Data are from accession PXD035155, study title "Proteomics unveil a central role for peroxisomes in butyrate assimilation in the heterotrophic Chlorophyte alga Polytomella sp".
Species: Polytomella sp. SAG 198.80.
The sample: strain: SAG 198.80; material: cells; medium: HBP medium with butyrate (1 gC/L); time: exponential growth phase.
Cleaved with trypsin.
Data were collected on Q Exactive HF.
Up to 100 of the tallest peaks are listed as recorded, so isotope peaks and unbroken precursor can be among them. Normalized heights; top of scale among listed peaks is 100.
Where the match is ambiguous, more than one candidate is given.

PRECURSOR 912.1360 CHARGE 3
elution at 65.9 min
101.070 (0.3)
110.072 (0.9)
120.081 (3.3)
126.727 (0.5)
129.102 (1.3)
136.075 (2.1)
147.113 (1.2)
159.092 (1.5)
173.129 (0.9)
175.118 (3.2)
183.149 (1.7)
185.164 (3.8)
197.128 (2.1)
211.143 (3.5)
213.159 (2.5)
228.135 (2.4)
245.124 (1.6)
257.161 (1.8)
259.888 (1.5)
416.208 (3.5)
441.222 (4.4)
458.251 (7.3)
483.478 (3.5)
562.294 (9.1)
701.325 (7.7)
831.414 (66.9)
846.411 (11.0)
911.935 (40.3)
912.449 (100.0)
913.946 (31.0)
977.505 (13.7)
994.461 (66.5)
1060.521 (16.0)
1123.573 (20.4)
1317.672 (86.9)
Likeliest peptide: LVEDIVGHIM[Oxidation]FFPLIYPFEPWR (90%)
Mods: oxidation on M10
Precursor error: -6.1 ppm
Backbone bonds with an ion: 6 of 21
Observed mass: 2733.386 Da
Order taken from the database: L1-V2, E3-M10, F11-I15, P17-E19, P20-W21
Fragment ions: imm. H 110.07 | imm. F 120.08 | imm. Y 136.08 | imm. W 159.09 | y1 175.12 | PL-CO internal 183.15 | a2 185.16 | PL internal 211.14 | b2 213.16 | y6++ 416.21 | y3-NH3 441.22 | y3 458.25 | b10++ 562.29 | y6 831.41 | y7 994.46 | b10 1123.57